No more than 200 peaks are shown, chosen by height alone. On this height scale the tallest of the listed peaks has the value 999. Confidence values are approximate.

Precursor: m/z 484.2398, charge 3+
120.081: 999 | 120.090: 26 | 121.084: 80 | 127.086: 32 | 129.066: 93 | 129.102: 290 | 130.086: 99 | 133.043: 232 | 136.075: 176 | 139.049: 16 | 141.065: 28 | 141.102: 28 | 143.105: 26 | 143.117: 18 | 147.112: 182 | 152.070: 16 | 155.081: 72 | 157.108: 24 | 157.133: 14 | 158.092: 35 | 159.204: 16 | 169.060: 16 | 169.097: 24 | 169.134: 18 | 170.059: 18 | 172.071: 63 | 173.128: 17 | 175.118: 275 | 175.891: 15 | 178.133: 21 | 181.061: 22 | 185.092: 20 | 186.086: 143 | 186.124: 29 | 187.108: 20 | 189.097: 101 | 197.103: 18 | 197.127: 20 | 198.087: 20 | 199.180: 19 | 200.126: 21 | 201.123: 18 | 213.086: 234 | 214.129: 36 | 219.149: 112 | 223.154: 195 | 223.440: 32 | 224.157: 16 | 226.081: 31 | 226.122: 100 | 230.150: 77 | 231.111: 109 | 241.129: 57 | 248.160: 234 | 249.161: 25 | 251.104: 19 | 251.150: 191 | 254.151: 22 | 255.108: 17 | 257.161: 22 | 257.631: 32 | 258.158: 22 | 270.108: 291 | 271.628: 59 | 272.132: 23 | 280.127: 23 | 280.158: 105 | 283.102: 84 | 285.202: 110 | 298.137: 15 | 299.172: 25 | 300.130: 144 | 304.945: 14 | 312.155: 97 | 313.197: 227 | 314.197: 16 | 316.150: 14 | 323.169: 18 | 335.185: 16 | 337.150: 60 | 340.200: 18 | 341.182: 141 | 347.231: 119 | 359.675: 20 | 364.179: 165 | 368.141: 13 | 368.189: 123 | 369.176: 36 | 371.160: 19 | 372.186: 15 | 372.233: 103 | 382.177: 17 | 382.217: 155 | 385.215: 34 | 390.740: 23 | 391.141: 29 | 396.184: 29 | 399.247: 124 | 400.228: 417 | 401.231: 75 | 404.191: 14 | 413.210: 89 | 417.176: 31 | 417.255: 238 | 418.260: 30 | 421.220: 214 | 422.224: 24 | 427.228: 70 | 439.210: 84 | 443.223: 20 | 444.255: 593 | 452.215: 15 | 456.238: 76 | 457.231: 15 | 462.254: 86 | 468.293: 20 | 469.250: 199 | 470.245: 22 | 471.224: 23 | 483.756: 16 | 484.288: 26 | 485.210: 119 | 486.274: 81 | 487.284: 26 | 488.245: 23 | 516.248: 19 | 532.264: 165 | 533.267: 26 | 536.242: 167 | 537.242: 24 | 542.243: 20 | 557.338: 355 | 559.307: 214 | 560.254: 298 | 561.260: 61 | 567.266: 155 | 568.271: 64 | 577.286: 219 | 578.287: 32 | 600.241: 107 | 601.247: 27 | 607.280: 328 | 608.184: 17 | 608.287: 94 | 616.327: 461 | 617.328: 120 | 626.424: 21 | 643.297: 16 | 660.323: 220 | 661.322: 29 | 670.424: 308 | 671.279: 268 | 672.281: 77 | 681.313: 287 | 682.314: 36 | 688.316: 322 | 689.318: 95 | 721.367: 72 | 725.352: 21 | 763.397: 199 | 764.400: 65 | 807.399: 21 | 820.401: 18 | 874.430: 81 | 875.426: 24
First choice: RGVSC(cam)QFGPDVTK - 99%
Chemical formula: C61H99N19O20S
Calculated mass: 1449.7034 Da
Matched intensity: 43%
Cleavages seen: 11 of 12
From protein: Serine/threonine-protein phosphatase 5 (Ppp5c, Q60676)
Organism: Mus musculus
Observed mass: 1449.698 Da
Order taken from the database: R1-G2
Peak assignments: [(120.081, "immonium F"), (121.084, "immonium F isotope"), (129.102, "y1-H2O"), (130.086, "y1-NH3"), (133.043, "immonium C(cam)"), (147.112, "y1"), (197.103, "b2-NH3"), (214.129, "b2"), (230.150, "y2-H2O"), (248.160, "y2"), (249.161, "y2 isotope"), (270.108, "int GPD"), (271.628, "b5-H2O^2+"), (272.132, "b5-H2O^2+ isotope"), (280.158, "y5^2+"), (285.202, "a3"), (298.137, "int DVT-H2O"), (312.155, "int PDV"), (313.197, "b3"), (314.197, "b3 isotope"), (316.150, "int DVT"), (347.231, "y3"), (369.176, "int GPDV"), (372.233, "a4"), (382.217, "b4-H2O"), (400.228, "b4"), (401.231, "b4 isotope"), (417.176, "int FGPD"), (462.254, "y4"), (532.264, "a5"), (533.267, "a5 isotope"), (542.243, "b5-H2O"), (559.307, "y5"), (560.254, "b5"), (561.260, "b5 isotope"), (616.327, "y6"), (617.328, "y6 isotope"), (660.323, "a6"), (661.322, "a6 isotope"), (688.316, "b6"), (689.318, "b6 isotope"), (763.397, "y7"), (764.400, "y7 isotope"), (874.430, "y8-NH3"), (875.426, "y8-NH3 isotope")]

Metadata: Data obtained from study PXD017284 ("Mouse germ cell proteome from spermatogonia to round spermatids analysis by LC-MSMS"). Sample: Mus musculus. Sample conditions: material: male germ cells; fraction: fraction 3. The proteins underwent trypsin digestion. Run on Q Exactive HF, fragmented with HCD.